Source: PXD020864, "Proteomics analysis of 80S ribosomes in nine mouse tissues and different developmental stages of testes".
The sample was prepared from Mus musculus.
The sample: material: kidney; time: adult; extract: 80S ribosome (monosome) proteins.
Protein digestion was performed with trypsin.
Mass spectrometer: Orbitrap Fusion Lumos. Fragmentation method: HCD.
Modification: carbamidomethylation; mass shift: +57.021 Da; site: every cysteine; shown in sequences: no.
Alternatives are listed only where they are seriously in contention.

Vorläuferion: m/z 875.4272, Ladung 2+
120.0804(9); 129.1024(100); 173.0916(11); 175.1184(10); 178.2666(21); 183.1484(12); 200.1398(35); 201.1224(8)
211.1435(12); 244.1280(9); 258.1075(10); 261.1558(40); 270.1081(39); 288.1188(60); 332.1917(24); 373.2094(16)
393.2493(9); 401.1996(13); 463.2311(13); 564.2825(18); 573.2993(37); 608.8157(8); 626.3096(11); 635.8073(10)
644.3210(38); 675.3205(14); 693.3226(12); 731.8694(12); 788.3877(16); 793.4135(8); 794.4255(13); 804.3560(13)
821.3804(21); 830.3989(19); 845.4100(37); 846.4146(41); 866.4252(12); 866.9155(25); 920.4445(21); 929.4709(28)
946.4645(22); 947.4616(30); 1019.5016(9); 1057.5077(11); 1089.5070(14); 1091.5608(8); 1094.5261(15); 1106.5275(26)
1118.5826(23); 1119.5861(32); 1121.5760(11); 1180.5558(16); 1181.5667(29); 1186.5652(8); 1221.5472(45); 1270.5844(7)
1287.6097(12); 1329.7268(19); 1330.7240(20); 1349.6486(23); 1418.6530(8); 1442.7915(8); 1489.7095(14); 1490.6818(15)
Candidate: ATDLKDWVQETMAKN
Probability correct: 99%
Modified residues: none
Precursor mass error: -0.3 ppm
Bonds covered: 12 of 14
Source protein: Haptoglobin (Hp, Q61646)
Position in protein: 333-347
Species: Mus musculus
Precursor neutral mass: 1748.840 Da
Order taken from the database: A1-T2, K14-N15
Annotation: 173.09 b_2; 200.14 internal AK; 244.13 y_2-17; 258.11 internal QE; 261.16 y_2; 270.11 b_3-18; 288.12 b_3; 332.19 y_3; 373.21 a_4; 401.20 b_4; 463.23 y_4; 564.28 y_5; 626.31 b_6-18; 635.81 b_11-17^2; 644.32 b_6; 675.32 y_11^2; 693.32 y_6; 731.87 y_12^2; 804.36 y_7-17; 821.38 y_7; 830.40 b_7; 866.43 precursor-18^2; 866.92 precursor-17^2; 920.44 y_8; 929.47 b_8; 1089.51 y_9-17; 1106.53 y_9; 1186.57 b_10; 1221.55 y_10; 1270.58 b_11-17; 1287.61 b_11; 1349.65 y_11; 1418.65 b_12; 1489.71 b_13
Probably mixed in: VGEALVSHPEVPLISFTGSQPTAER [z=3] - 175.12 y_1; 573.30 y_5; 788.39 y_7; 793.41 b_8; 845.41 y_8; 1118.58 b_11; 1180.56 y_11